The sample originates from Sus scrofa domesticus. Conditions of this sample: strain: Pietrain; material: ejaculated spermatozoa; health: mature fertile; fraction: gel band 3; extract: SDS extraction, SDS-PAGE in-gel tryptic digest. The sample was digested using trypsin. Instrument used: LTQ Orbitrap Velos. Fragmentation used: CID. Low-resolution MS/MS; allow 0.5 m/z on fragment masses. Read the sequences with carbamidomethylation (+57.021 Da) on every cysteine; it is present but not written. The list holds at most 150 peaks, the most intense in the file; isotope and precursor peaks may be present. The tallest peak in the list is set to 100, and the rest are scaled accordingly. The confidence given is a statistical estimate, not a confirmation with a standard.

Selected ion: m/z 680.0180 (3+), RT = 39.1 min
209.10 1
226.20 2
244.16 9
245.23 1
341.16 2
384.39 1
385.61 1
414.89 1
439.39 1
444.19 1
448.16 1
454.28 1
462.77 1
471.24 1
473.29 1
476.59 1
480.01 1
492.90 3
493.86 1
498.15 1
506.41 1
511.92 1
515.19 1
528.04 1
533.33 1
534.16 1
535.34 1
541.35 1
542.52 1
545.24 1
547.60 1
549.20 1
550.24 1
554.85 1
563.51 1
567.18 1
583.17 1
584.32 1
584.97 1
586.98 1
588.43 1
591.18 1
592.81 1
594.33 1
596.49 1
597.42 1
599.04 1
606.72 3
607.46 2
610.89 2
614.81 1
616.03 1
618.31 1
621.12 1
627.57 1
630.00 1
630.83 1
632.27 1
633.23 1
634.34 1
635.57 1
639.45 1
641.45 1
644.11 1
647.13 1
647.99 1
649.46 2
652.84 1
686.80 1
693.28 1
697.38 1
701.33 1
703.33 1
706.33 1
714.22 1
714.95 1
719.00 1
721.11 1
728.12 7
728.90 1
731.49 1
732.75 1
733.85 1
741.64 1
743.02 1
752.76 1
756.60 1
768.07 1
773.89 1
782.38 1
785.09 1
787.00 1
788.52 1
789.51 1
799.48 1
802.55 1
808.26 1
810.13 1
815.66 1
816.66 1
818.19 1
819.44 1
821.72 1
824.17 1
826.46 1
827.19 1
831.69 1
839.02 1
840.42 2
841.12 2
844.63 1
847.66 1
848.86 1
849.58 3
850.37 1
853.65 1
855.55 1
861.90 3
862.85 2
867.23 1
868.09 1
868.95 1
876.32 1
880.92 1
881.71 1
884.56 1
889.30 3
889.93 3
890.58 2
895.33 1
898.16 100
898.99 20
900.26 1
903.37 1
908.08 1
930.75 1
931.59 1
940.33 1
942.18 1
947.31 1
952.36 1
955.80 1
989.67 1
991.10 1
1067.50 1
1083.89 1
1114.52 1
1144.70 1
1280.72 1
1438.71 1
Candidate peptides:
- RTTRPWGEVEELPQDPK | 99%
Formula: C89H140N26O29
Monoisotopic mass: 2037.0280 Da
Precursor error: +2.1 ppm
Explained intensity: 48%
Explained peaks:
m/z 244.16: y2
m/z 492.90: b8^2
m/z 606.72: b10^2
m/z 728.12: b12^2
m/z 898.16: b15^2